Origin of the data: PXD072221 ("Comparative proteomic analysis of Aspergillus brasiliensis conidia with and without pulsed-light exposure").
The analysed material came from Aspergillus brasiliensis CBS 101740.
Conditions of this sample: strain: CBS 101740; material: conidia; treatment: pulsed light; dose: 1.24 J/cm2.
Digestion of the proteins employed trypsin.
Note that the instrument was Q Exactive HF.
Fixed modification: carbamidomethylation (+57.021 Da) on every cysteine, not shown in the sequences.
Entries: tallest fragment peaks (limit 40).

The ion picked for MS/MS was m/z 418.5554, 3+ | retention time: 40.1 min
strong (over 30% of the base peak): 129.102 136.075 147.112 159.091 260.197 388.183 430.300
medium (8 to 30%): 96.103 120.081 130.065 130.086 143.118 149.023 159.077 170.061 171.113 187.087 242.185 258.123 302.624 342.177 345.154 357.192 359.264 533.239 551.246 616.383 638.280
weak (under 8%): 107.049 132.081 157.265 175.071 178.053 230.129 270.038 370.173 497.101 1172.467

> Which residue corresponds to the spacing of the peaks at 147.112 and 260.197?
The gap equals 113.085 and corresponds to leucine or isoleucine (L/I), which has a residue mass of 113.084.

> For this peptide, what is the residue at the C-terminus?
Lysine (K)

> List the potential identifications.
KGSDYSWAVLK
Conf.: high
Not ruled out: none found

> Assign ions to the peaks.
{"Imm-W": 159.091, "Imm-Y": 136.075, "y(1)-H2O+": 129.102, "y(1)+": 147.112, "y(2)+": 260.197, "y(4)+": 430.300, "b(4)+": 388.183, "y(1)-NH3+": 130.086, "int. AV": 171.113, "y(3)+": 359.264, "int. WA": 258.123, "b(5)+": 551.246, "int. AV-CO": 143.118, "y(5)+": 616.383, "int. SWA": 345.154, "b(6)+": 638.280, "int. WAV": 357.192, "y(2)-H2O+": 242.185, "b(5)-H2O+": 533.239, "int. WA-CO": 230.129, "b(4)-H2O+": 370.173}